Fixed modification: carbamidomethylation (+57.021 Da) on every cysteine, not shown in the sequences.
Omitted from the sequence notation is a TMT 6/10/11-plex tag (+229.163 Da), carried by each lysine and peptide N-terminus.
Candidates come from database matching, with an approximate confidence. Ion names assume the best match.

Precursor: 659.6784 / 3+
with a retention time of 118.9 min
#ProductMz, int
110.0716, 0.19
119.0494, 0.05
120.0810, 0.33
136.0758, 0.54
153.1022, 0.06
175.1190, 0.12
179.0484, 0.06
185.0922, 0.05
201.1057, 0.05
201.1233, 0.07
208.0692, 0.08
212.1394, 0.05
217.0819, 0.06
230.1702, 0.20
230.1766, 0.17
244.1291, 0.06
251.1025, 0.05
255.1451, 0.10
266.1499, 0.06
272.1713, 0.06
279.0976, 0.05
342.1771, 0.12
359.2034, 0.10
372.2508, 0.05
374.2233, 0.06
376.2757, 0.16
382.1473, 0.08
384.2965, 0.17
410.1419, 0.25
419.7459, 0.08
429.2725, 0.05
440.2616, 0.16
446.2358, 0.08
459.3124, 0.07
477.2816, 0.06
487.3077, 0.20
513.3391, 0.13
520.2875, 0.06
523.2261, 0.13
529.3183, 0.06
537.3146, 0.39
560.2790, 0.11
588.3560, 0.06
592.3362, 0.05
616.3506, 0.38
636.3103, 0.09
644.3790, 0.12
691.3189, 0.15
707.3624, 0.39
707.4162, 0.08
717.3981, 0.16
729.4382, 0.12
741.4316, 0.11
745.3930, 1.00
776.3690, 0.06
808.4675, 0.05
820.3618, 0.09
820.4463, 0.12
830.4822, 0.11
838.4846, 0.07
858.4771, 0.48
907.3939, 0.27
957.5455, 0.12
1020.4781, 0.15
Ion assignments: 745.39 b5 | 858.48 b6 | 616.35 b4 | 907.39 y8 | 487.31 b3 | 230.17 intact tag | 717.40 a5 | 1020.48 y9 | 691.32 y6 | 957.55 b7 | 342.18 y3-17 | 175.12 y1 | 830.48 a6 | 560.28 y5 | 359.20 y3 | 820.36 y7 | 446.24 y4 | 459.31 a3 | 374.22 b2 | 588.36 a4
Proposed peptides:
#1 SGLEELVLSEMNSPSR (98%)
Modifications: only the fixed ones
Molecular formula: C80[13C]4H142N21[15N]O30S
Precursor mass error: +2.3 ppm
Explained intensity: 44%
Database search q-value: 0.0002
From protein: GRIP1-associated protein 1 (GRIPAP1, Q4V328)
Protein's organism: Homo sapiens
Observed mass: 1976.013 Da
Order not fixed by the main ion series: S1-G2, P14-S15

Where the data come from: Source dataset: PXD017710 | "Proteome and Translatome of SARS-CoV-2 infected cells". Organism(s): Homo sapiens. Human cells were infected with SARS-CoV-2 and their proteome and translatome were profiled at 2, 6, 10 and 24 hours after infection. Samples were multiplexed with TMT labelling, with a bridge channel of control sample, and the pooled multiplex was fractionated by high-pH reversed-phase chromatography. The sample: run type: fraction series; material: cells; fraction: 4. Digestion: trypsin. How were the spectra acquired? On Q Exactive HF, using HCD.